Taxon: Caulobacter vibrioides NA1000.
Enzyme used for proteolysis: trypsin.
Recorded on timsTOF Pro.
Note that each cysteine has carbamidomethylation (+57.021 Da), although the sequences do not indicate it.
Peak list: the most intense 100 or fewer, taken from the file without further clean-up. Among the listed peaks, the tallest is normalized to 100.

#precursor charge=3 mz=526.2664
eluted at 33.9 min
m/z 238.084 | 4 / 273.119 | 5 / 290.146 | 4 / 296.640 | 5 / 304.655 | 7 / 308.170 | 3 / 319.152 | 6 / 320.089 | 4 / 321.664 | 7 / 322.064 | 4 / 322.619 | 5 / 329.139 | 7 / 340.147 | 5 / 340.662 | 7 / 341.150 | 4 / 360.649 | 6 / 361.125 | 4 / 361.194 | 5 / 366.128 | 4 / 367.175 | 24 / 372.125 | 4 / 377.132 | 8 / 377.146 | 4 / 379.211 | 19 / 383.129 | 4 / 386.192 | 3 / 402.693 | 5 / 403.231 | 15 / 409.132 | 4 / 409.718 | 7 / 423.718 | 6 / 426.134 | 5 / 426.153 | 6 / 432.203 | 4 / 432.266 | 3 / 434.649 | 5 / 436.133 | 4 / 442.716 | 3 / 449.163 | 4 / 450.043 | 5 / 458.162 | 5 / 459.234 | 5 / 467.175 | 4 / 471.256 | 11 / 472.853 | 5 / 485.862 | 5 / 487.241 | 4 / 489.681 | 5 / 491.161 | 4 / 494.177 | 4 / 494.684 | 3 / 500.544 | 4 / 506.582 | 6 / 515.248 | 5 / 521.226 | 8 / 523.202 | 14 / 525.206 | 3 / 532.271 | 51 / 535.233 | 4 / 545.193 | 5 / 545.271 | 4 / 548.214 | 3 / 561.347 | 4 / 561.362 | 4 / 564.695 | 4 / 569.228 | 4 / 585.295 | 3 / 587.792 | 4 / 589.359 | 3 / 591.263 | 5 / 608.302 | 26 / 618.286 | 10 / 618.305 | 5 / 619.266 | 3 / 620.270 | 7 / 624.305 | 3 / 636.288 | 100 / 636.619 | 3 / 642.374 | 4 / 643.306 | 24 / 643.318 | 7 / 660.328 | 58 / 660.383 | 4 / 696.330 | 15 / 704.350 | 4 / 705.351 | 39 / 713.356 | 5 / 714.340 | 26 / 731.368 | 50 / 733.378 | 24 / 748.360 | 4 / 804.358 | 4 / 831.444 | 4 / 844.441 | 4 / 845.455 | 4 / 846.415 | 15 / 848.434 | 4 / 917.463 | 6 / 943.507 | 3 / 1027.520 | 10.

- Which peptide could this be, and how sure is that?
  CPHAGLPLAQELDR
P(correct): 99%
Next best: none close

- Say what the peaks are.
  y_2 at 290.146, y_3 at 403.231, y_4 at 532.271, y_5 at 660.328, y_6 at 731.368, y_7 at 844.441, y_8++ at 471.256, b_5 at 523.202, b_6 at 636.288, b_7++ at 367.175, b_8 at 846.415, b_8++ at 423.718, b_9 at 917.463, b_9++ at 459.234, b_11++ at 587.792, y_2-NH3 at 273.119, y_4-NH3 at 515.248, y_5-NH3 at 643.306, y_5-H2O++ at 321.664, y_6-H2O at 713.356, y_6-NH3 at 714.340, b_3-H2O at 377.146, b_6-H2O at 618.286, b_10-H2O at 1027.520